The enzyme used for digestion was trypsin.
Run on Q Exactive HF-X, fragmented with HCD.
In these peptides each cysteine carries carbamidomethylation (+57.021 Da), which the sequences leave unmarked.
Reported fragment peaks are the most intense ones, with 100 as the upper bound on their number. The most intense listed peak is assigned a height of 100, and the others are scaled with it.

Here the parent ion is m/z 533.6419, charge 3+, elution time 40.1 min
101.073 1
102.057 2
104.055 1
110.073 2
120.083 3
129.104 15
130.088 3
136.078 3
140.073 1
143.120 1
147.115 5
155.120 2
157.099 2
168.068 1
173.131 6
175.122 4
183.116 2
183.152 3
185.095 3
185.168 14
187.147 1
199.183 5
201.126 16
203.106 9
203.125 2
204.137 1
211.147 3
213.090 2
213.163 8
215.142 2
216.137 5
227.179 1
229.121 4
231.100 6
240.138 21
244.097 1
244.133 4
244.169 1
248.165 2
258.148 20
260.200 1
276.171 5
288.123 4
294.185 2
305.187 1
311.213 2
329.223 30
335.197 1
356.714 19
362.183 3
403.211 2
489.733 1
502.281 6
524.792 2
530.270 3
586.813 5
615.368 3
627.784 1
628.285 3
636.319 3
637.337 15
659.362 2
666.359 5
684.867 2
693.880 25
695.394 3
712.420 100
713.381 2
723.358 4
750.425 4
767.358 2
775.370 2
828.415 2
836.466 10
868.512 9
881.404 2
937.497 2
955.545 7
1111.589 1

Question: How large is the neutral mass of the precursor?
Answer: Neutral mass = 3 × (m/z − 1.00728) = 1597.904 Da.

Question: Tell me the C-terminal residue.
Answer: R = arginine.

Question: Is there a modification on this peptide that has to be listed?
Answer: Negative.

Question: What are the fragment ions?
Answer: y1 175.122 | y2 276.171 | y7 775.370 | y9^2 530.270 | y10^2 586.813 | y11^2 637.337 | y12^2 693.880 | y13^2 750.425 | b2 213.163 | a2 185.168 | immonium Q 101.073 | immonium E 102.057

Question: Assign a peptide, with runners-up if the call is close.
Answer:
1. VLLTIQRPGESETR (prob. 0.99)

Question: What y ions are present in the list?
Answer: y1, y2, y7, y9, y10, y11, y12 and y13.

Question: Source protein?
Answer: Carboxy-terminal processing protease CtpA (ctpA, A0A2X0QGP3, Brochothrix thermosphacta), residues 205 to 218; the same sequence is also encoded elsewhere (other genes: 1).

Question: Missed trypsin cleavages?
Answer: No, none.